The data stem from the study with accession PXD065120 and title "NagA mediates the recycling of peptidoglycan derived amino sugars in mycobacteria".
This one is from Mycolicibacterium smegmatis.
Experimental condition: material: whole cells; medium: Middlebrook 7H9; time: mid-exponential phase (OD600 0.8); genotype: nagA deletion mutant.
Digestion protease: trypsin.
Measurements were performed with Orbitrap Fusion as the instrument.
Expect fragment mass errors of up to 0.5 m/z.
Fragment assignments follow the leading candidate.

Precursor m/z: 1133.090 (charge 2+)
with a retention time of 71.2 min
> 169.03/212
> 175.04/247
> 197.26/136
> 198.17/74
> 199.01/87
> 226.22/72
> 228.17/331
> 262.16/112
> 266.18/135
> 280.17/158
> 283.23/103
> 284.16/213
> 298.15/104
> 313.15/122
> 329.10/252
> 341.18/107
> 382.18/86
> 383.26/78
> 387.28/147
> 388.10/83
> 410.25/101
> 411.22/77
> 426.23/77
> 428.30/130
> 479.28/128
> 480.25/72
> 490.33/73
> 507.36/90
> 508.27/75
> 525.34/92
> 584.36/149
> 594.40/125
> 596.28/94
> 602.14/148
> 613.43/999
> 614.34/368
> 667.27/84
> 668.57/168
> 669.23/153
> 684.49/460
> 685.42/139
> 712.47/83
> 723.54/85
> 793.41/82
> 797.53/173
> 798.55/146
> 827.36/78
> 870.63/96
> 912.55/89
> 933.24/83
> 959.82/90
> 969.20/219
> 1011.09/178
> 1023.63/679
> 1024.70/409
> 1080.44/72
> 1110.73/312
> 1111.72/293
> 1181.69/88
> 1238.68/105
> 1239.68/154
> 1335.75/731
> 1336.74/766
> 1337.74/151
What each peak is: y1 +R (175.04), y3 +LV (387.28), y5 +PE (613.43), y6 +A (684.49), y7 +L (797.53), y9 +PE (1023.63), y10 +S (1110.73), y11 +A (1181.69), y12 +G (1238.68), y13 +P (1335.75), y13^2 (668.57), y17^2 (827.36), y20^2 +PVS (969.20), b2 +LN (228.17), b3 +T (329.10), b4 +P (426.23), b5 +V (525.34), y5-NH3 (596.28), b5-H2O (507.36), b6-H2O (594.40), b10-H2O (912.55), a6 (584.36), y5 M+1 (614.34), y6 M+1 (685.42), y9 M+1 (1024.70), y13 M+1 (1336.74)
Proposed peptides:
* LNTPVSGSSSPGASPELAPELVR	99%
Modified residues: none; Share of listed intensity explained: 62%; Cleavages seen: 15 of 22; Cleavage: one end was not made by the enzyme; Stretches of unproven order: L1-N2, G7-S10, P15-E16, P19-E20, L21-V22